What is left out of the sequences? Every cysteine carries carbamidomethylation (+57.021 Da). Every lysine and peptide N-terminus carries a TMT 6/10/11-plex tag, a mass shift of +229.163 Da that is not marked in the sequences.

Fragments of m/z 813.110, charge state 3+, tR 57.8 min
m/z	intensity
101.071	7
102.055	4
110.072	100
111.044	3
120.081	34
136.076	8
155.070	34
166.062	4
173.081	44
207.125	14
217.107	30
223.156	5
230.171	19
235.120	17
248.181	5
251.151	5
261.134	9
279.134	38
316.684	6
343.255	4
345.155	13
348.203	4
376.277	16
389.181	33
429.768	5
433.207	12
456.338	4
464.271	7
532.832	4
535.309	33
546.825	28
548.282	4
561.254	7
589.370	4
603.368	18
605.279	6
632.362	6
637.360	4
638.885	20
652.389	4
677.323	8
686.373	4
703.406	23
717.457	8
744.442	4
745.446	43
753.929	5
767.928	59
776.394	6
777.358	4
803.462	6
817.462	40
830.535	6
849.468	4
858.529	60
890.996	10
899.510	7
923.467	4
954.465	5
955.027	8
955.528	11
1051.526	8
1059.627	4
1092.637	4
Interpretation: SFAPILPHLAEEVFQHIPY
How sure: very high
Also possible: none in contention
Mods: only the fixed ones | Molecular formula: C115[13C]4H174N25[15N]O29 | Bond coverage: 14 of 18 | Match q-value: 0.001 | Protein: Isoleucine--tRNA ligase, mitochondrial (IARS2, Q9NSE4) | Species: Homo sapiens | Precursor neutral mass: 2436.308 Da | Peptide ends: one end was not made by the enzyme
Matched peaks: 110.072 (immonium H); 858.529 (b6+); 767.928 (b12++); 745.446 (b5+); 817.462 (b13++); 279.134 (y2+); 120.081 (immonium F); 535.309 (b3+); 546.825 (b8++); 703.406 (b11++); 638.885 (b10++); 230.171 (cleaved tag); 603.368 (b9++); 235.120 (int(PH)); 207.125 (int(PH-CO)); 955.528 (b15++ M+1); 890.996 (b14++); 955.027 (b15++); 677.323 (int(PHLAEE)); 136.076 (immonium Y); 101.071 (immonium Q); 464.271 (b2+); 632.362 (b4+); 830.535 (a6+); 223.156 (int(HL-CO)); 251.151 (int(HL)); 348.203 (int(LPH)); 548.282 (int(PHLAE)); 102.055 (immonium E); 1092.637 (b8+)

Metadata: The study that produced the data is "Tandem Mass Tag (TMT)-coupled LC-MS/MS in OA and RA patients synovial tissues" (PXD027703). Species: Homo sapiens. Sample conditions: run type: fraction series; material: synovial tissue; mixed groups: rheumatoid arthritis pools and osteoarthritis pools; extract: high pH reversed-phase peptide fraction. Proteins were proteolysed with trypsin. Fragmentation: HCD; instrument: Q Exactive.